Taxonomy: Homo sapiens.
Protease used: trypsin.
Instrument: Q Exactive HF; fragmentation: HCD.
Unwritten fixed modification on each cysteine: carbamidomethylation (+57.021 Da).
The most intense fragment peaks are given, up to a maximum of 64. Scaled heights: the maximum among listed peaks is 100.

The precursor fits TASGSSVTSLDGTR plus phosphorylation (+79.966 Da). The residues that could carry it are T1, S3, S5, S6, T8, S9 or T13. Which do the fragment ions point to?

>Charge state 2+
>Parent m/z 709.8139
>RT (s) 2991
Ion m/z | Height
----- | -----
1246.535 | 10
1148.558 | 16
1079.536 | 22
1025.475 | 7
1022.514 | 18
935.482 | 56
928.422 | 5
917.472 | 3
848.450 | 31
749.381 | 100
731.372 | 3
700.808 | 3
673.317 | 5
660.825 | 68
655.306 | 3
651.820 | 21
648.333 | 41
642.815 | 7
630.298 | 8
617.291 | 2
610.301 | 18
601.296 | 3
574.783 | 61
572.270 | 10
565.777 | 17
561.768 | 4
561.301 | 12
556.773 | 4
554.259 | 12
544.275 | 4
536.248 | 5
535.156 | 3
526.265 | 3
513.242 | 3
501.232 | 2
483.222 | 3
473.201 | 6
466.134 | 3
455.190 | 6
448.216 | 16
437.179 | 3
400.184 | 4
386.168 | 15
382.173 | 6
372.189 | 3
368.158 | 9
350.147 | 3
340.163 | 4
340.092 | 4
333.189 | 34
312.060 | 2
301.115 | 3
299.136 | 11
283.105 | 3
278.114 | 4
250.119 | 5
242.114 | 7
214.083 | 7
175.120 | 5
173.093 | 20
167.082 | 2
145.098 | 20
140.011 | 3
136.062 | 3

Modification site S3, peptide TAS(+79.97)GSSVTSLDGTR. Supporting ion data: b2+ at 173.093 and y12+ at 1246.535. Fit: S3, not T1. Checked against b3+ at 340.092, y10+ at 1022.514 and y11+ at 1079.536: S3 fits, no fit for S5. It is S3, and not S6, that fits y9+ at 935.482, y10+ at 1022.514 and y11+ at 1079.536.

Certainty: high, 99%
Peak annotations: 145.098 is a2+; 173.093 is b2+; 175.120 is y1+; 242.114 is b3-H3PO4+; 299.136 is b4-H3PO4+; 312.060 is S(+79.97)GS internal; 333.189 is y3+; 340.092 is b3+; 386.168 is b5-H3PO4+; 448.216 is y4+; 466.134 is b5-H2O+; 473.201 is b6-H3PO4+; 544.275 is y5-NH3+; 561.301 is y5+; 572.270 is b7-H3PO4+; 574.783 is y12-H3PO4++; 610.301 is y13-H3PO4++; 648.333 is y6+; 660.825 is precursor-H3PO4++; 673.317 is b8-H3PO4+; 700.808 is precursor-H2O++; 731.372 is y7-H2O+; 749.381 is y7+; 848.450 is y8+; 917.472 is y9-H2O+; 935.482 is y9+; 1022.514 is y10+; 1079.536 is y11+; 1148.558 is y12-H3PO4+; 1246.535 is y12+